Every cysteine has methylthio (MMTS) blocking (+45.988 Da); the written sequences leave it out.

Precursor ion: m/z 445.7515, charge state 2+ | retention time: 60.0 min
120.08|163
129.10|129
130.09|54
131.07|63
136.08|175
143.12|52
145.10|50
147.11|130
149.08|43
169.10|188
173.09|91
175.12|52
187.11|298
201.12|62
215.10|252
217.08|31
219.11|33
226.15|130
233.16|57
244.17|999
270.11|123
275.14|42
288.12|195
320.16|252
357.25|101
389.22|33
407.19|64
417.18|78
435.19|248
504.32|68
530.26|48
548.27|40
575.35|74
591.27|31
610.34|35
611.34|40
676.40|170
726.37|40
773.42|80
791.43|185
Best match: VDTAFIPK [near certain]
Chemical formula: C42H67N9O12; Theoretical neutral mass: 889.4909 Da; Precursor error: -2.8 ppm; Explained intensity: 77%; Bonds covered: 7 of 7; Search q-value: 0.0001; Taxon: Marchantia polymorpha; Neutral mass: 889.488 Da; Residues whose order the peaks leave open: none
Interpreted peaks: 120.08 [imm. F], 129.10 [y_1-H2O], 130.09 [y_1-NH3], 145.10 [internal-TA-CO], 147.11 [y_1], 173.09 [internal-TA], 187.11 [a_2], 215.10 [b_2], 217.08 [internal-DT], 219.11 [internal-AF], 226.15 [y_2-H2O], 244.17 [y_2], 270.11 [internal-DTA-H2O], 288.12 [internal-DTA], 320.16 [internal-TAF], 357.25 [y_3], 435.19 [internal-DTAF], 504.32 [y_4], 575.35 [y_5], 676.40 [y_6], 773.42 [y_7-H2O], 791.43 [y_7]

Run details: In terms of species, the sample is from Marchantia polymorpha. Cleaved with trypsin. Mass spectrometer: Orbitrap Exploris 480. Fragmentation method: HCD.